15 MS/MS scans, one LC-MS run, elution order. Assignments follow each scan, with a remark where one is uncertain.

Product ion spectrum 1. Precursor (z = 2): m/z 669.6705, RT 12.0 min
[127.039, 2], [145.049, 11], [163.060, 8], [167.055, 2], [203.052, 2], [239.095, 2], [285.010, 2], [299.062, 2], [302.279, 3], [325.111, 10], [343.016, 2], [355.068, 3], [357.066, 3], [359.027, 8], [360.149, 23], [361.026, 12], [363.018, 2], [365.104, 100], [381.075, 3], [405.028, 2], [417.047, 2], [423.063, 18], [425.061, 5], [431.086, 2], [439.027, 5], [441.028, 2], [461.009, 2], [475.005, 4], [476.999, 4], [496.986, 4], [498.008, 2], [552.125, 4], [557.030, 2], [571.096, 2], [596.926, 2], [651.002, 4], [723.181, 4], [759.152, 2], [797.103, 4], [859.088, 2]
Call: unassigned

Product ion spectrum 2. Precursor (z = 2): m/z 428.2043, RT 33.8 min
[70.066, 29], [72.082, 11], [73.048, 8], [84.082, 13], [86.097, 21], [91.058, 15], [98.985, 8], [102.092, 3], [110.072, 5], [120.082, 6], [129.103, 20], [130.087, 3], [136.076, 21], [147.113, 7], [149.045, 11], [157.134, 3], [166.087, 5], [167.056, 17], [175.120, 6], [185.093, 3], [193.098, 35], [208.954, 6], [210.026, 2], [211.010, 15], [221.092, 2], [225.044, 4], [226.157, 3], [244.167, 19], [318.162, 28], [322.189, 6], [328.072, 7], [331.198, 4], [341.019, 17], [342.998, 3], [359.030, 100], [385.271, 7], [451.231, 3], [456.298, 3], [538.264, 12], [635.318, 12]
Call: GYPSEFR
Match confidence: 0.90
Modified residues: none; Share of listed intensity explained: 32%; From protein: Casein kinase I (CK, D7FMN1); Residues: 347-353
Peak identities:
- 175.120: y1
- 322.189: y2
- 451.231: y3
- 538.264: y4
- 635.318: y5
- 318.162: y5^2+
- 221.092: b2
- 193.098: a2
- 70.066: immonium P
- 120.082: immonium F
- 136.076: immonium Y

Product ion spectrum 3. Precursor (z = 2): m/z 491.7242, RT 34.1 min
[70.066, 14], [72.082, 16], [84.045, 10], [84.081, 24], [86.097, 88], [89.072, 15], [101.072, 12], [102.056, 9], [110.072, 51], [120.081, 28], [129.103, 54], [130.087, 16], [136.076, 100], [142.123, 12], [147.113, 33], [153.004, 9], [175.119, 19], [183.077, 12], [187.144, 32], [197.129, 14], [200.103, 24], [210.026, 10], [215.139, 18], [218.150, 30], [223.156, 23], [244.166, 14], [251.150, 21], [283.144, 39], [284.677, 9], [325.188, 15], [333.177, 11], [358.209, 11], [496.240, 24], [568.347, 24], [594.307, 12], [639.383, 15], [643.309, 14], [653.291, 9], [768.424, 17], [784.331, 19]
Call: unknown

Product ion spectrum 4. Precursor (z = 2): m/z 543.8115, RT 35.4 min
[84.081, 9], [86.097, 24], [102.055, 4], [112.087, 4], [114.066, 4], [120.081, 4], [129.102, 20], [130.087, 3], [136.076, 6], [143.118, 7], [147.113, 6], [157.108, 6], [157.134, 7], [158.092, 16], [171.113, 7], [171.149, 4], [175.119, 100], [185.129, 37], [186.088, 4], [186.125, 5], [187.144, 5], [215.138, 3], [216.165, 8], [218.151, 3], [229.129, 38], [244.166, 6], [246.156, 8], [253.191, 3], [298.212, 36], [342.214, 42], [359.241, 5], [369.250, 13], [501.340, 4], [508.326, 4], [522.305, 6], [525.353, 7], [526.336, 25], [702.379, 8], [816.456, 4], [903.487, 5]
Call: no peptide assigned

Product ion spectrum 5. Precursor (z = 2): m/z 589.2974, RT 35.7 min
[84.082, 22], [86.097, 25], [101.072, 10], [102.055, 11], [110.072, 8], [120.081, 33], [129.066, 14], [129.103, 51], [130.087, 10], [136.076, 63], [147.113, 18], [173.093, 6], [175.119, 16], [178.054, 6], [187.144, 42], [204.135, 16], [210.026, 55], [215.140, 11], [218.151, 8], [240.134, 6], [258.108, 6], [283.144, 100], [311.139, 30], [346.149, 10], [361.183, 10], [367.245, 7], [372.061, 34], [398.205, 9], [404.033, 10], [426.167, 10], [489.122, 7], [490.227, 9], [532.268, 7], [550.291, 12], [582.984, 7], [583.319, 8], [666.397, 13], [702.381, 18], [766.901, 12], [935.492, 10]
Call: GAEATC[Carbamidomethyl]SQLLK
Match confidence: 0.50
Peak identities:
- 147.113: y1
- 129.066: b2
- 258.108: b3
- 129.103: y1-H2O
- 130.087: y1-NH3
- 311.139: b4-H2O
- 101.072: a2
- 84.082: immonium K-NH3
- 86.097: immonium L/I
- 102.055: immonium E

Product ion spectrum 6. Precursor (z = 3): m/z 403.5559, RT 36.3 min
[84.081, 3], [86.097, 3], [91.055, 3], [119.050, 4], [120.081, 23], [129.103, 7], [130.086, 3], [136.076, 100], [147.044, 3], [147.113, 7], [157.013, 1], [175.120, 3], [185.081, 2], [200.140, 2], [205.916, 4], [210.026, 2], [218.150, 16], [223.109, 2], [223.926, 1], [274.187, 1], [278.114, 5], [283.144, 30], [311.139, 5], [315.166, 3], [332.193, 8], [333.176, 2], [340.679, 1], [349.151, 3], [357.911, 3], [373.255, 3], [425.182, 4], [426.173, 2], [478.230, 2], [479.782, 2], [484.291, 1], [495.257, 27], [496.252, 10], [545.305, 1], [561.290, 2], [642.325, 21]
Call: SYRPGFQVVR
Match confidence: 0.55
Peak identities:
- 175.120: y1
- 274.187: y2
- 373.255: y3
- 479.782: y8^2+
- 484.291: y4-NH3
- 223.109: a2
- 120.081: immonium F
- 136.076: immonium Y

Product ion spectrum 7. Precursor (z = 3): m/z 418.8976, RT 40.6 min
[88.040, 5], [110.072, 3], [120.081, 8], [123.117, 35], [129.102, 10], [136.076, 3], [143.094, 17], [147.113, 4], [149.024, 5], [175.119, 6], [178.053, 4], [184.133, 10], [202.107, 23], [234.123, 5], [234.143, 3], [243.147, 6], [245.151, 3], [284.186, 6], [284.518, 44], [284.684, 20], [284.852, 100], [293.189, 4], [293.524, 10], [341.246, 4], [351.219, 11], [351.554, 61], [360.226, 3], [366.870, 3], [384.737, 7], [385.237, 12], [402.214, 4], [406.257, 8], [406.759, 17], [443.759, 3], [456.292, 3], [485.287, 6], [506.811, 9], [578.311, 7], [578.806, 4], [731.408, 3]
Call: none found

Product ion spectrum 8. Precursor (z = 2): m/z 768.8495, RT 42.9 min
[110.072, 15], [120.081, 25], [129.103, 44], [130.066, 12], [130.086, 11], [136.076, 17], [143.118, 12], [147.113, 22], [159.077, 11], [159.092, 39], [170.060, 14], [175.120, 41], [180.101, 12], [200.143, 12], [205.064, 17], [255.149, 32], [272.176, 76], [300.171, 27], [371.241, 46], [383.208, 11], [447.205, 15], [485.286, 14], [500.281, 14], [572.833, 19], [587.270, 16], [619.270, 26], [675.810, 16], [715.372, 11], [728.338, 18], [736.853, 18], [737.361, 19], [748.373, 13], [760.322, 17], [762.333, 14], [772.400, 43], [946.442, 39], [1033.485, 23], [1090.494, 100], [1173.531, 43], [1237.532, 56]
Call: WLM[Oxidation]GSC[Carbamidomethyl]GTNE[Methyl]PVR
Match confidence: 0.70
Peak identities:
- 175.120: y1
- 371.241: y3
- 946.442: y8
- 1033.485: y9
- 1090.494: y10
- 1237.532: y11
- 619.270: y11^2+
- 675.810: y12^2+
- 300.171: b2
- 447.205: b3
- 1173.531: y11-CH4SO
- 587.270: y11-CH4SO^2+
- 383.208: b3-CH4SO
- 272.176: a2
- 736.853: precursor-CH4SO^2+
- 159.077: int. GT
- 205.064: int. M[Oxidation]G
- 159.092: immonium W
- 737.361: precursor-CH4SO^2+ iso1

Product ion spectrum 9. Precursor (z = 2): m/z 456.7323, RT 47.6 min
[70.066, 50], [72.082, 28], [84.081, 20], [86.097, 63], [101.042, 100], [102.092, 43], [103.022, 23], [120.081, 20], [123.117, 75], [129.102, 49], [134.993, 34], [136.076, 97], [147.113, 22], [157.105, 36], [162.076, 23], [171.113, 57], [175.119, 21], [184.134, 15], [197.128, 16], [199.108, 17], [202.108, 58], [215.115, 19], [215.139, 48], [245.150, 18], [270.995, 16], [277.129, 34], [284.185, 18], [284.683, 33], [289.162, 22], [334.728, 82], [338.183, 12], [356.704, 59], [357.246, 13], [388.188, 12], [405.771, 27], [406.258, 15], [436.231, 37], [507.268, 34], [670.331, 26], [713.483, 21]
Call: unknown

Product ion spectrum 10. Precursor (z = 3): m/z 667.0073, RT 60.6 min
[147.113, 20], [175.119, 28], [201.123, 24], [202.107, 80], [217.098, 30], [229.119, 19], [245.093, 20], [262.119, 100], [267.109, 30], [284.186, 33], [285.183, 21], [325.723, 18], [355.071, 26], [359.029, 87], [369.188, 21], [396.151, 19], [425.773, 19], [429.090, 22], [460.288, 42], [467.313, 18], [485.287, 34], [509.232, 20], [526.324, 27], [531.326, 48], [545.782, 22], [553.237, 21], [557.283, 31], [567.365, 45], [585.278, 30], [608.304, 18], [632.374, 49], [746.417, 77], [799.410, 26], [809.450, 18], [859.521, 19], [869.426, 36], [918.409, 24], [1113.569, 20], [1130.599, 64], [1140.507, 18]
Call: FNVLEHE[Methyl]PC[Carbamidomethyl]INTAVSVR
Match confidence: 0.20
Other candidates: FNVLE[Methyl]HEPC[Carbamidomethyl]INTAVSVR (0.20)
The doubt is over which residue is modified.
Peak identities, assuming the first:
- 175.119: y1
- 460.288: y4
- 531.326: y5
- 632.374: y6
- 746.417: y7
- 262.119: b2
- 1140.507: b9
- 245.093: b2-NH3

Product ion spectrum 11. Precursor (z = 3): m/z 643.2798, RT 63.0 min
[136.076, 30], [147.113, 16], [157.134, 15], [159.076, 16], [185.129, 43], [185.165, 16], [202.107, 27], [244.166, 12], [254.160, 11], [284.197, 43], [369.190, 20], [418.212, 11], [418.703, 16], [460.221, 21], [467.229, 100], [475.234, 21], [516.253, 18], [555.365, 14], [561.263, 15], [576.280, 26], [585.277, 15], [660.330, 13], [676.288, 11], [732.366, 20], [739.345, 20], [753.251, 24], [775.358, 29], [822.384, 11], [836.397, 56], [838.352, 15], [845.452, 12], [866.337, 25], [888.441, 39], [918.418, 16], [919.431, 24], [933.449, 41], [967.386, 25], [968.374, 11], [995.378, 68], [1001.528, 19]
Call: unidentified
Part of the spectrum fits: LAVILDVADNNK (2+), giving y1 147.113, b2 185.129, b3 284.197, y5 561.263, y6 660.330, y7 775.358, y8 888.441, y9 1001.528

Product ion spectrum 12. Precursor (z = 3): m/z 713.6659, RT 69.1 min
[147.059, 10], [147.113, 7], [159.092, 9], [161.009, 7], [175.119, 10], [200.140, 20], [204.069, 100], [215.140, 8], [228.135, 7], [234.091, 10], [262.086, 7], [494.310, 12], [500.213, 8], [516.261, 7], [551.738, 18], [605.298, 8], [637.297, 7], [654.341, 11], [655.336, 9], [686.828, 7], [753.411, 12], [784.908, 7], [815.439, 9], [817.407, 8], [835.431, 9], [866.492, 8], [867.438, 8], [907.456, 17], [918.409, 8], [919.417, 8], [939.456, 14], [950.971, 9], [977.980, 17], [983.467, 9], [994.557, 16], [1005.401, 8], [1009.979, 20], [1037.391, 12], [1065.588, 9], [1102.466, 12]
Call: [Acetyl]-MVSRPNPRGPEEEANEER
Match confidence: 0.65
Peak identities:
- 175.119: y1
- 1005.401: y8
- 1102.466: y9
- 551.738: y9^2+
- 983.467: y17^2+
- 516.261: b4
- 918.409: b16^2+

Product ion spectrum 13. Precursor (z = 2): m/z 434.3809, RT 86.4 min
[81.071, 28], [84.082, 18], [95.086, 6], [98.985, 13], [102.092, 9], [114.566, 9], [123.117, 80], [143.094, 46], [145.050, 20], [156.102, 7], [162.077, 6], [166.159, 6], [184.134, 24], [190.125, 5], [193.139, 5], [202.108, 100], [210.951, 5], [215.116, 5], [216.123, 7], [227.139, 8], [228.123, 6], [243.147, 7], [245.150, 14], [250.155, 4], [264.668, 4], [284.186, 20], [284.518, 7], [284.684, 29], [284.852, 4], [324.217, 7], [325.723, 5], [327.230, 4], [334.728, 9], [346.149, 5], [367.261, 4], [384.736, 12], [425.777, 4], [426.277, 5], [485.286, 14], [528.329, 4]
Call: unknown

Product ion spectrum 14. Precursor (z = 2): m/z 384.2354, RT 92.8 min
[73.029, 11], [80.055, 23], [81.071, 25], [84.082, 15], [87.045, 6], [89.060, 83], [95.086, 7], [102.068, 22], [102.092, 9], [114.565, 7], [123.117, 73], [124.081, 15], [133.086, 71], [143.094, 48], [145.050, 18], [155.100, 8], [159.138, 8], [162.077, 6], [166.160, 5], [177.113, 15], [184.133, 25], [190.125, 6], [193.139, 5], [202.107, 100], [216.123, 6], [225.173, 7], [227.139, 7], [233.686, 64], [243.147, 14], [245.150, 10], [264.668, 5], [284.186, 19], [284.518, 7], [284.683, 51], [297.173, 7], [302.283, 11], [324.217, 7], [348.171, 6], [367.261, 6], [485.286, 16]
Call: unknown

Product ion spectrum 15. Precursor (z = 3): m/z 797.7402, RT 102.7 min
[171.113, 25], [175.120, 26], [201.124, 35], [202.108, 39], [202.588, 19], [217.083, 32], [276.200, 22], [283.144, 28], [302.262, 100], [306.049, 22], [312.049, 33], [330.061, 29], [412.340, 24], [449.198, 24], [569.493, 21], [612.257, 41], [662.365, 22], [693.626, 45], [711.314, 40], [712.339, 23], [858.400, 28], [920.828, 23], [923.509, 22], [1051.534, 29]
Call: no peptide assigned

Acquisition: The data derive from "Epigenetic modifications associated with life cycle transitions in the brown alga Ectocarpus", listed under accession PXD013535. This sample is of Ectocarpus siliculosus origin. The sample: strain: Ec32; material: histones from isolated nuclei; extract: acid-extracted histones, SDS-PAGE gel band, protease digest. Protease: trypsin. Tandem mass spectra were obtained on Q Exactive HF-X by means of HCD fragmentation.